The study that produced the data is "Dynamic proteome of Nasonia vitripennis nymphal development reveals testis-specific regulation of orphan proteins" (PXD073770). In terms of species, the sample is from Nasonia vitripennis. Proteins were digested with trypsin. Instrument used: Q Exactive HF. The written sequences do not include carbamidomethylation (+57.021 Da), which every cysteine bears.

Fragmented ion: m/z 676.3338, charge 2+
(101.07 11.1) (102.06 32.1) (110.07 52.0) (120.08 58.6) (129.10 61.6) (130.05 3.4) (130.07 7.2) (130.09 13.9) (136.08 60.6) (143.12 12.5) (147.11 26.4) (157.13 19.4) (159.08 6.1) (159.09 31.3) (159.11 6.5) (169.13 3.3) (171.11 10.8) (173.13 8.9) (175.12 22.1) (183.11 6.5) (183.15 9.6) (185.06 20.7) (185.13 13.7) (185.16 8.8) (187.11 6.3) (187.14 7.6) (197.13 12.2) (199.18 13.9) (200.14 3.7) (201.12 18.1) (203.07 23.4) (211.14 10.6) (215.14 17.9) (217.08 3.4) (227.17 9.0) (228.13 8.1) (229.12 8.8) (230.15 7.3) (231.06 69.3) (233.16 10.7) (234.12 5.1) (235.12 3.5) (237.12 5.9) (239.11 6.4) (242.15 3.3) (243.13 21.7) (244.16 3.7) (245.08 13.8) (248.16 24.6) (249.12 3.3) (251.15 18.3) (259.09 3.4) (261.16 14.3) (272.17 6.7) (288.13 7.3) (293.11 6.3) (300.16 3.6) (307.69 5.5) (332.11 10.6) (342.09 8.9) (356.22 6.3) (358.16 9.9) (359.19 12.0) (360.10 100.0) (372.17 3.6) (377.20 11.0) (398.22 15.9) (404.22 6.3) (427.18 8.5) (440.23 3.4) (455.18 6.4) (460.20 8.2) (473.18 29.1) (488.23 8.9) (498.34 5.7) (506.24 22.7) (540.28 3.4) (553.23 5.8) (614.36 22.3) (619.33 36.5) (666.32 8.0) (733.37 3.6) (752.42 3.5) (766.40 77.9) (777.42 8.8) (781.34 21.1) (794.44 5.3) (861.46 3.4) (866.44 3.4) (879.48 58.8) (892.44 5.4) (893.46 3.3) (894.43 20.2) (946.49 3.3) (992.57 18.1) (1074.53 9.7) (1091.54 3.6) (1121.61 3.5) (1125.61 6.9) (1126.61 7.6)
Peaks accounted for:
  147.11 y1 +K
  248.16 y2 +T
  377.20 y3 +E
  506.24 y4 +E
  619.33 y5 +L
  766.40 y6 +F
  879.48 y7 +L
  992.57 y8 +L
  1121.61 y9 +E
  231.06 b2 +DD
  360.10 b3 +E
  129.10 y1-18
  130.09 y1-17
  230.15 y2-18
  359.19 y3-18
  488.23 y4-18
  861.46 y7-18
  342.09 b3-18
  455.18 b4-18
  203.07 a2
  332.11 a3
  199.18 int. LL-28
  215.14 int. EL-28
  217.08 int. DE-28
  227.17 int. LL
  233.16 int. LF-28
  243.13 int. EL
  245.08 int. DE
  259.09 int. EE
  261.16 int. LF
  356.22 int. ELL
  358.16 int. DEL
  372.17 int. LEE
  102.06 Imm-E
  120.08 Imm-F
Candidates, best first:
  DDELLFLEETK 99%
Chemical formula: C60H94N12O23 | Monoisotopic mass: 1350.6555 Da | Mass error: -1.8 ppm | Share of listed intensity explained: 54% | Backbone bonds with an ion: 9 of 10 | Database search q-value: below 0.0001 | Source protein: Ig-like domain-containing protein (A0A7M7GIZ4) | Position in protein: 86-96 | Protein's organism: Nasonia vitripennis | Precursor neutral mass: 1350.653 Da | Order taken from the database: none